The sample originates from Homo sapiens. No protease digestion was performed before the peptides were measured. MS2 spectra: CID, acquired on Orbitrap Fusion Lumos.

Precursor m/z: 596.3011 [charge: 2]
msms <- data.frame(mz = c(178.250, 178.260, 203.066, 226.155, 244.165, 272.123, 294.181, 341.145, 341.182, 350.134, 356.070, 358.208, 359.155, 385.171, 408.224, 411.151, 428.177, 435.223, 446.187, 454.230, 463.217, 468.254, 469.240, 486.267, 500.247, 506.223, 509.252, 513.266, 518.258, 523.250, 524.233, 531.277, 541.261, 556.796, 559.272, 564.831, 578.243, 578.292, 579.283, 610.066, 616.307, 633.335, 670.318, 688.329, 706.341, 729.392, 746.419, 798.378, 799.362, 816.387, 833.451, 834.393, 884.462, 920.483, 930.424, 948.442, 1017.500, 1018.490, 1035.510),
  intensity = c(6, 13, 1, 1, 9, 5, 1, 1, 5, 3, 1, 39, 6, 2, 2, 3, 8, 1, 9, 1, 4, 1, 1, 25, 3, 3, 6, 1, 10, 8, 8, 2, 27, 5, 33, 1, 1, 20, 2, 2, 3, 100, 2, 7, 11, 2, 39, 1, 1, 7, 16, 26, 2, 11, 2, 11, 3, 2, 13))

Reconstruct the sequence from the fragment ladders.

The 2+ precursor at m/z 596.3011 corresponds to a neutral mass of 1190.588 Da.

From the C-terminus, the y series, with water plus one proton (19.018) as its origin:
y2 244.165: +225.147 = a gap, perhaps K + P
y3 358.208: +114.043 = N
y4 486.267: +128.059 = Q
y5 633.335: +147.068 = F
y6 746.419: +113.084 = L/I
y7 833.451: +87.032 = S
y8 920.483: +87.032 = S
y9 1035.510: +115.027 = D
Remaining mass between the last y ion and MH+: 156.08 = a gap, perhaps R, or G + V

b-ion ladder, read starting at the N-terminus, from a single proton (1.007):
b? 272.123: +271.116 = a gap, perhaps D + R
b? 359.155: +87.032 = S
b? 446.187: +87.032 = S
b? 559.272: +113.085 = L/I
b? 706.341: +147.069 = F
b? 834.393: +128.052 = Q
b? 948.442: +114.049 = N
From: last b ion; to: whole peptide (MH+ - H2O); difference: 225.14 = a gap, perhaps K + P

Sequence with mass gaps: <156.08>DSSLFQN<225.147>. L is written for L/I.

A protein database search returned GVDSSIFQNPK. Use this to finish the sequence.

GV accounts for the 156.08 gap (calc. 156.090).
PK accounts for the 225.147 gap (calc. 225.148).
The peptide's calculated mass is 1190.593 Da.

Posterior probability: 99%
Explained peaks:
203.066,int(DS)
226.155,y2-H2O
244.165,y2
272.123,b3
341.145,b4-H2O
341.182,y3-NH3
358.208,y3
359.155,b4
408.224,y7-H2O^2+
428.177,b5-H2O
435.223,int(SSIF)
446.187,b5
468.254,y4-H2O
469.240,y4-NH3
486.267,y4
509.252,y9-H2O^2+
518.258,y9^2+
531.277,a6
541.261,b6-H2O
559.272,b6
616.307,y5-NH3
633.335,y5
688.329,b7-H2O
706.341,b7
729.392,y6-NH3
746.419,y6
816.387,b8-H2O
833.451,y7
834.393,b8
920.483,y8
930.424,b9-H2O
948.442,b9
1017.500,y9-H2O
1018.490,y9-NH3
1035.510,y9